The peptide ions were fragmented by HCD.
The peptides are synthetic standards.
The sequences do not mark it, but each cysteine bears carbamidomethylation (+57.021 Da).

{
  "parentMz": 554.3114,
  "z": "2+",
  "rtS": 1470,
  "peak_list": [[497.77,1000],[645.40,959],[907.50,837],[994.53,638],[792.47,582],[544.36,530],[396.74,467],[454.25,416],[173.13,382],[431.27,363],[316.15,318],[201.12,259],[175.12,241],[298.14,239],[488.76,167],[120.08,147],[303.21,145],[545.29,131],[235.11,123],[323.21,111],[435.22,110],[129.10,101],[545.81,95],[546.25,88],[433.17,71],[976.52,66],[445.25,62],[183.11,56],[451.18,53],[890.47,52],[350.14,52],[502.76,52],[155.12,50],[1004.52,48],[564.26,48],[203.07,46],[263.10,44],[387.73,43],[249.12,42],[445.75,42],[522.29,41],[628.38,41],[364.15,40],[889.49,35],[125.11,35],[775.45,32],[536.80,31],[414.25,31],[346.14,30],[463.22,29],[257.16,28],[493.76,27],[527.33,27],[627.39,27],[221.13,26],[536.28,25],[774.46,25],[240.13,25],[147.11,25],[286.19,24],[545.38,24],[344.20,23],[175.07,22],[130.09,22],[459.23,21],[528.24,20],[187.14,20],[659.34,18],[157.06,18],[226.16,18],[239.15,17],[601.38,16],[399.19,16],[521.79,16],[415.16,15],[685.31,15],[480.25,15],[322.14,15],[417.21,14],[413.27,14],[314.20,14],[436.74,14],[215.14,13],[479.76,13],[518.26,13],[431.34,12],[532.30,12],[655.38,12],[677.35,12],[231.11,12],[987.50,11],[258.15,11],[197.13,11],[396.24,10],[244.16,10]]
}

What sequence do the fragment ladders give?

A precursor at m/z 554.3114 with charge 2+ means a neutral mass of 1106.608 Da.

y series, C-terminal end first, starting from the mass of water plus a proton (19.018):
y1 175.12: +156.10 = R
y2 303.21: +128.09 = K
y3 431.27: +128.06 = Q
y4 544.36: +113.09 = L/I
y5 645.40: +101.04 = T
y6 792.47: +147.07 = F
y7 907.50: +115.03 = D
y8 994.53: +87.03 = S
MH+ - last y ion: 113.09 = L/I

Reading from the N-terminal end, the b series starts at a proton (1.007):
b2 201.12: +200.11 = a gap that fits L/I + S, or T + V (order open)
b3 316.15: +115.03 = D
b4 463.22: +147.07 = F
b5 564.26: +101.04 = T
b6 677.35: +113.09 = L/I
Gap between the last b ion and the whole peptide (MH+, less water): 412.25 = residues not identified by this step

Calculated mass 1106.608 Da; matched peptide LSDFTIQKR. These steps cannot tell L from I.

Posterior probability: 0.99
Peak annotations: 120.08 Imm-F, 173.13 a(2), 175.07 int SD-CO, 175.12 y(1), 183.11 b(2)-H2O, 187.14 int TI-CO, 197.13 int TI-H2O, 201.12 b(2), 203.07 int SD, 215.14 int TI, 221.13 int FT-CO, 231.11 int FT-H2O, 235.11 int DF-CO, 249.12 int FT, 257.16 int QK, 263.10 int DF, 286.19 y(2)-NH3, 298.14 b(3)-H2O, 303.21 y(2), 314.20 y(5)-H2O++, 316.15 b(3), 323.21 y(5)++, 346.14 int DFT-H2O, 350.14 int SDF, 364.15 int DFT, 387.73 y(6)-H2O++, 396.74 y(6)++, 413.27 y(3)-H2O, 414.25 y(3)-NH3, 431.27 y(3), 435.22 a(4), 445.25 y(7)-H2O++, 451.18 int SDFT, 454.25 y(7)++, 463.22 b(4), 488.76 y(8)-H2O++, 497.77 y(8)++, 527.33 y(4)-NH3, 544.36 y(4), 546.25 b(5)-H2O, 564.26 b(5), 627.39 y(5)-H2O, 628.38 y(5)-NH3, 645.40 y(5), 659.34 b(6)-H2O, 677.35 b(6), 774.46 y(6)-H2O, 775.45 y(6)-NH3, 792.47 y(6), 889.49 y(7)-H2O, 890.47 y(7)-NH3, 907.50 y(7), 976.52 y(8)-H2O, 994.53 y(8)